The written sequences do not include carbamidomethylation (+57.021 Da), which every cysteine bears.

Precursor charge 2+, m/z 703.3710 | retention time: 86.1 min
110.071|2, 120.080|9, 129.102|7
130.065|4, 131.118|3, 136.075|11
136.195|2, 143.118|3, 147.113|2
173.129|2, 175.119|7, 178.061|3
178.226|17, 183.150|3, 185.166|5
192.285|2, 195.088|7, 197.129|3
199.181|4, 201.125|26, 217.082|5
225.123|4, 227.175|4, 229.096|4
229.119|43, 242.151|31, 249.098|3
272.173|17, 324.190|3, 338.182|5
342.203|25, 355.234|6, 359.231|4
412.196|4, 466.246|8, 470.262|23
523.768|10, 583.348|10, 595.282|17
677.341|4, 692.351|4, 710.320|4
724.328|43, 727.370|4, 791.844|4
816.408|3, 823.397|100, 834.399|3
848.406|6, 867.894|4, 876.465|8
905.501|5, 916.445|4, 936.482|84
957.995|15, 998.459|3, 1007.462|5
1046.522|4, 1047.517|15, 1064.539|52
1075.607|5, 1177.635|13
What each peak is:
175.119: y1
338.182: y2
466.246: y3
595.282: y4
724.328: y5
823.397: y6
412.196: y6^2
936.482: y7
1064.539: y8
1177.635: y9
229.119: b2
342.203: b3
470.262: b4
583.348: b5
1046.522: y8-18
1047.517: y8-17
523.768: y8-18^2
324.190: b3-18
201.125: a2
199.181: LL-28 internal
227.175: LL internal
242.151: LQ internal
355.234: LLQ internal
136.075: Y immonium
Candidate: DLLQIVEEQYR
Estimated probability: 0.99
PTMs: none
Matched intensity: 74%
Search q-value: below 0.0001
Observed mass: 1404.727 Da
Order taken from the database: D1-L2

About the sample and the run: The proteins were cleaved with trypsin. Instrument: Orbitrap Fusion Lumos (fragmentation by HCD).